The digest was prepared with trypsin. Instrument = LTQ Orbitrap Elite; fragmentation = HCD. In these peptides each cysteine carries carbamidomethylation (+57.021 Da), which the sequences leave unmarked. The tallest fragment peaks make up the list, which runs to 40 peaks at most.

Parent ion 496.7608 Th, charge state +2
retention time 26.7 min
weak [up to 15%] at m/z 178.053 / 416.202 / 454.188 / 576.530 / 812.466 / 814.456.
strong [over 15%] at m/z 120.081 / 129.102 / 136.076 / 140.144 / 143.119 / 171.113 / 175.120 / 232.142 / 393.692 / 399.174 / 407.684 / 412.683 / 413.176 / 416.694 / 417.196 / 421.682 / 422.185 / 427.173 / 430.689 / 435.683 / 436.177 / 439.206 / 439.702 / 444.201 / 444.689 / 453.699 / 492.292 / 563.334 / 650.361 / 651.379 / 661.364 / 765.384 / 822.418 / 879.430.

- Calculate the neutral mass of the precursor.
  M = (m/z − 1.00728) × 2 = 991.507 Da.

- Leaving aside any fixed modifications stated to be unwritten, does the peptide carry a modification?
  No.

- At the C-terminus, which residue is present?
  R, that is, arginine.

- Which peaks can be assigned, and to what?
  120.081: imm F, 143.119: a2+, 171.113: b2+, 175.120: y1+, 232.142: y2+, 492.292: y4+, 563.334: y5+, 650.361: y6+, 765.384: y7+, 822.418: y8+, 879.430: y9+

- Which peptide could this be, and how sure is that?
  LGGDSAFIGR
Chance of being right: 99%
Could also be: nothing close

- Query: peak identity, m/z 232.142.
  m/z 232.142 represents y2+, namely the last 2 residues (GR), charge 1+.

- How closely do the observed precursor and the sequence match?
  The calculated m/z is 496.7616, so the error is -1.7 ppm.